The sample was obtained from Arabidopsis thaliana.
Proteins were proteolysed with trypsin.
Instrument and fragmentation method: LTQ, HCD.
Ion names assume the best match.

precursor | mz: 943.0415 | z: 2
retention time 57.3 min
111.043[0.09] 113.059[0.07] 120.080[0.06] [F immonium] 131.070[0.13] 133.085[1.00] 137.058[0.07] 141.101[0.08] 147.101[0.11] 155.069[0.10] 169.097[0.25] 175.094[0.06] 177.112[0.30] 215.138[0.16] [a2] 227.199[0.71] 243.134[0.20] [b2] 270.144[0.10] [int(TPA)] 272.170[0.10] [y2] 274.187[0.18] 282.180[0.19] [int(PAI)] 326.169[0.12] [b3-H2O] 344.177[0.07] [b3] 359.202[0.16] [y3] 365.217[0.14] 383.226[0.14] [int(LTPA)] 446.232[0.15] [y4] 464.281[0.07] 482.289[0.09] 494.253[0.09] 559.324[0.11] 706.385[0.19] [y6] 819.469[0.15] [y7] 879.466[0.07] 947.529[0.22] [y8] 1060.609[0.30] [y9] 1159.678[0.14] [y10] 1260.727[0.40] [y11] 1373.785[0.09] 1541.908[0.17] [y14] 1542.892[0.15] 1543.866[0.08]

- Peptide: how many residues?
  17 residues.

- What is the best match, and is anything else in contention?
  ELTPAITVLQLFLSSPR 99%

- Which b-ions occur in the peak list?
  b2 and b3.

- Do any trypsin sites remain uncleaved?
  No site was missed.

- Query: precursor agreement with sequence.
  Error -1.9 ppm vs. calculated m/z 943.0433.

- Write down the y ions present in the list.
  y2, y3, y4, y6, y7, y8, y9, y10, y11 and y14.